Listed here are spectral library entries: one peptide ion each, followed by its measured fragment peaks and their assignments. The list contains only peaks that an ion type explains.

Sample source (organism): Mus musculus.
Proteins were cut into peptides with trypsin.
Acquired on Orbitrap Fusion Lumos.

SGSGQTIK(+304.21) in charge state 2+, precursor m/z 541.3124
665.451 (34) (y3+)
564.403 (40) (y2+)
500.209 (3) (b6-H2O+)
451.319 (100) (y1+)
399.162 (3) (b5-H2O+)
388.253 (3) (y4-H2O++)
305.214 (8) (tag ion)
287.134 (3) (internal GQT)
273.119 (6) (internal SGQ)
271.103 (8) (b4-H2O+)
269.124 (5) (internal GQT-H2O)
255.108 (4) (internal SGQ-H2O)
232.092 (7) (b3+)
214.082 (6) (b3-H2O+)
186.087 (12) (internal GQ)
145.060 (16) (b2+)
117.066 (4) (a2+)
Match probability: 98%